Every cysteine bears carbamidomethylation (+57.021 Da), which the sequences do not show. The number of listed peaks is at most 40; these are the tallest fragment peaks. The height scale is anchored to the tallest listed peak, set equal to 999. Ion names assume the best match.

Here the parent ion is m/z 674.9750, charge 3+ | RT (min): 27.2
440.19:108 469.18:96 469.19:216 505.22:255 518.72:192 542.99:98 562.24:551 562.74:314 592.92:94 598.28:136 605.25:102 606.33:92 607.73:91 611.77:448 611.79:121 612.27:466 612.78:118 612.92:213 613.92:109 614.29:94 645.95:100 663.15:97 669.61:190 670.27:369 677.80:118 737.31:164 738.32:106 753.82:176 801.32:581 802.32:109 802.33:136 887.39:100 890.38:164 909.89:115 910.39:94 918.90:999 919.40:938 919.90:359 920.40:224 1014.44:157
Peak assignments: 670.27 is y5 | 801.32 is y6 | 1014.44 is y8 | 753.82 is y12(2+) | 890.38 is y15(2+) | 918.90 is y16(2+) | 562.24 is b11(2+) | 612.27 is b12(2+) | 677.80 is b13(2+) | 505.22 is b10(2+) or y4-H2O | 802.32 is y6 iso1
ID: SVGTTAHHFANVMFNSM[Oxidation]R
ID confidence: 85%
Could also be: none found
Molecular formula: C86H131N27O26S2 | Calculated mass: 2021.9200 Da | Precursor error: -8.3 ppm | Share of listed intensity explained: 43% | Cleavages seen: 7 of 17 | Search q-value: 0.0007 | Measured neutral mass: 2021.903 Da | Order taken from the database: S1-V2, T4-A6, H7-A10, F14-R18

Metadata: Material from Euglena gracilis was analysed. Conditions of this sample: strain: NIES-48; material: cells; treatment: aerobic; medium: nitrogen-free modified Cramer-Myers medium pH 3.5; extract: K-epsilon-GG ubiquitin remnant peptide enrichment; method: timsTOF HT, 60 min gradient, DDA. The digest was prepared with trypsin. Low-resolution MS/MS; allow 0.5 m/z on fragment masses.